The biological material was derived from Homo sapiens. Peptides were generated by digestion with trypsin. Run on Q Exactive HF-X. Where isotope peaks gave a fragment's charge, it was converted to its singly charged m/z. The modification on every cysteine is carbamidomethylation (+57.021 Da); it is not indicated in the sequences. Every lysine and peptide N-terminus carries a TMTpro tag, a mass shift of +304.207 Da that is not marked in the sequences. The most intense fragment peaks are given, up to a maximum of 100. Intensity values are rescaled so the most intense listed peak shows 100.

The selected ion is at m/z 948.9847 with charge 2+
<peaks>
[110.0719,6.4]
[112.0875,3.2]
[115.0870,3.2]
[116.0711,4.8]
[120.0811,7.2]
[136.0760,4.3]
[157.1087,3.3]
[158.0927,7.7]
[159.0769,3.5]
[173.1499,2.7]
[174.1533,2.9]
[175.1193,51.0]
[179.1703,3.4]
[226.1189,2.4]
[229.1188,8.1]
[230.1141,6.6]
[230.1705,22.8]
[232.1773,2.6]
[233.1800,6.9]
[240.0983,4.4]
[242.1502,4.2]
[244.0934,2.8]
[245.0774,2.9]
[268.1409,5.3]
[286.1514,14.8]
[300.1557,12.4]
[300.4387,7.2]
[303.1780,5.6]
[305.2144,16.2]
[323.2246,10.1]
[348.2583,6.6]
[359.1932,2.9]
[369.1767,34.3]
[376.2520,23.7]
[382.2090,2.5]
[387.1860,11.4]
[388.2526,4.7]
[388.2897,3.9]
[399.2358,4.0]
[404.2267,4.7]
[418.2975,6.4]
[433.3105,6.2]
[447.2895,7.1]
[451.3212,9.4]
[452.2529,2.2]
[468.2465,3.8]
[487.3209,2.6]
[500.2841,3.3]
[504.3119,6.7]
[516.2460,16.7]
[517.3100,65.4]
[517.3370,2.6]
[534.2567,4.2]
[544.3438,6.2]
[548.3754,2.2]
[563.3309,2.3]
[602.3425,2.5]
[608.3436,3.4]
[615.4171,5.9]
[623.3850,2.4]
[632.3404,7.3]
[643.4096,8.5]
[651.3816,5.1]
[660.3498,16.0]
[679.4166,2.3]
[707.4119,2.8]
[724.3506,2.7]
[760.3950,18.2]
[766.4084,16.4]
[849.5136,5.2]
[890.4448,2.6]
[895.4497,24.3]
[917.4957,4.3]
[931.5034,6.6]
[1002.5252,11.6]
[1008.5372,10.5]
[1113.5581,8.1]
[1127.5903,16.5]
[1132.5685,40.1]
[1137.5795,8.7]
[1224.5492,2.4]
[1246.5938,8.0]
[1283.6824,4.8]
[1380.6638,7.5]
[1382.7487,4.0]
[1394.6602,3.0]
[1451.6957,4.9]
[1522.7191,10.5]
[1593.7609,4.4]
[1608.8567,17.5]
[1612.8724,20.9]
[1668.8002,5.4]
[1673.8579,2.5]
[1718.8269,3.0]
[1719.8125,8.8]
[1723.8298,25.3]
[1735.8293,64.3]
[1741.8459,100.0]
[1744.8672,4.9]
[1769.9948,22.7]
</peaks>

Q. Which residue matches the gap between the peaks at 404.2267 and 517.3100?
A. Peak-to-peak difference 113.0833; matches leucine or isoleucine (L/I), residue mass 113.0841.

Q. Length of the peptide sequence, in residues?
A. It contains 14 residues.

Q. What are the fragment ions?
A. {"immonium R-NH3": 112.09, "immonium F": 120.08, "y1-H2O": 157.11, "y1-NH3": 158.09, "y1": 175.12, "y2-NH3": 286.15, "y2": 303.18, "whole tag": 305.21, "a1": 348.26, "b1": 376.25, "y3": 404.23, "b2": 447.29, "y4-NH3": 500.28, "b3": 504.31, "y4": 517.31, "a4": 623.39, "y5": 632.34, "b4": 651.38, "y6": 760.40, "b5": 766.41, "b6": 895.45, "y8": 1002.53, "b7": 1008.54, "y9-H2O": 1113.56, "b8": 1137.58, "y10": 1246.59, "b10": 1380.66}

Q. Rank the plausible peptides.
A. AAGFDEIEQDLTQR (prob. 99%)

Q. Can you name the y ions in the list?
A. y1, y2, y3, y4, y5, y6, y8 and y10.